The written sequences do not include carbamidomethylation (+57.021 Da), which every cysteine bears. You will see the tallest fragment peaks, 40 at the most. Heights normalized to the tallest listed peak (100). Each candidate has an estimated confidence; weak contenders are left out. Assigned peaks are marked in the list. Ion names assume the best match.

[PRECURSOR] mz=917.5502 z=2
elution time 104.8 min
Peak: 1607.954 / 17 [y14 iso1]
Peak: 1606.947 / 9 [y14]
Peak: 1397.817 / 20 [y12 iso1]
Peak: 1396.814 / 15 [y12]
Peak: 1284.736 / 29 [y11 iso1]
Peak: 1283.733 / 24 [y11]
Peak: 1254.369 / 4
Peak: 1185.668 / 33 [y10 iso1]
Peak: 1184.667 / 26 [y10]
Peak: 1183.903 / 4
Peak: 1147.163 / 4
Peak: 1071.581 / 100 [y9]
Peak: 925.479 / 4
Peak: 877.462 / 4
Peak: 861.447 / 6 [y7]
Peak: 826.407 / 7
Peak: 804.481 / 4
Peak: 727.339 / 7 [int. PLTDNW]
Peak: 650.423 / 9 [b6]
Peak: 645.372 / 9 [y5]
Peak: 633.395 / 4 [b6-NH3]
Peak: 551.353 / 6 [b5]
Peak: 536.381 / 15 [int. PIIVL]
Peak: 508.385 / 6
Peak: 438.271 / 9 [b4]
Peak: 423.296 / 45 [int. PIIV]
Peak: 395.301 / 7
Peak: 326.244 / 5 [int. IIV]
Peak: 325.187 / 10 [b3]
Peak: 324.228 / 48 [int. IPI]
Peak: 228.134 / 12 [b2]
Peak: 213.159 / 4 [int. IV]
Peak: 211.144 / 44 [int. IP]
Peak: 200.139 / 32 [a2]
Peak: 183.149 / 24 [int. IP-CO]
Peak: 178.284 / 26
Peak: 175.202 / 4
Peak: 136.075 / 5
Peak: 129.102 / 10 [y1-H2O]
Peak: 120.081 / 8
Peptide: NIPIIVLPLTDNWVVK
P(correct): 99%
Next best: nothing close
Elemental formula: C88H144N20O22; Error: +5.1 ppm; Bonds covered: 8 of 15; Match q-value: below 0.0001; Organism: Homo sapiens; Residues whose order the peaks leave open: N1-I2, P8-L9, T10-D11, N12-K16

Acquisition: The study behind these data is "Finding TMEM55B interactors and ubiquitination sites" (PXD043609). Species of origin: Homo sapiens. Conditions of this sample: strain: U2OS; material: cells; genotype: overexpression of TMEM55B-GFP; extract: GFP immunoprecipitation, gel bands. Peptides were produced with trypsin as the protease. The fragmentation method was HCD, and the measurements were made on Orbitrap Fusion Lumos.